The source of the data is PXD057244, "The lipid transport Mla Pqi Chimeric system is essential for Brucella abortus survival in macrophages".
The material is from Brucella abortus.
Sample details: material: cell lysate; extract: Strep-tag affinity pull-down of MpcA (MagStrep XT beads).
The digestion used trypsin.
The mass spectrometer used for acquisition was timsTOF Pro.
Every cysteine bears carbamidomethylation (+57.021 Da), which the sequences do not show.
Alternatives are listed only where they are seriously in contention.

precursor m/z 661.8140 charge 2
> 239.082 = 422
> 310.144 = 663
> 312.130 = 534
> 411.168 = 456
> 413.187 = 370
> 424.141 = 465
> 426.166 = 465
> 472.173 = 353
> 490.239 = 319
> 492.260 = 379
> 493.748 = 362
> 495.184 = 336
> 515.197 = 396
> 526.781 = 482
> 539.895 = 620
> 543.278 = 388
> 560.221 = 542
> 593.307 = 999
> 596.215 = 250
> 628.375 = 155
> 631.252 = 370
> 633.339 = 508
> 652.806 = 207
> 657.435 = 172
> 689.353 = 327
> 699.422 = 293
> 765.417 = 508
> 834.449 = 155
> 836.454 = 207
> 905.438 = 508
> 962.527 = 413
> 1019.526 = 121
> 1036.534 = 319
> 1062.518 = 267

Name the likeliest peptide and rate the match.
1) GDMGGAAAVTGLM(+15.99)R [0.99]

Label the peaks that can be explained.
593.307 y5 | 560.221 b7 | 492.260 y4 | 631.252 b8 | 652.806 prec-H2O++ | 628.375 y6-CH4SO | 834.449 y8 | 1019.526 y11

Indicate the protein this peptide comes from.
Probable cytosol aminopeptidase (pepA, Q57E51), residues 285 to 298.

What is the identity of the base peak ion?
The signal at m/z 593.307 corresponds to y5, namely the last 5 residues (TGLMR), charge 1+.

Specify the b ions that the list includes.
b7 and b8.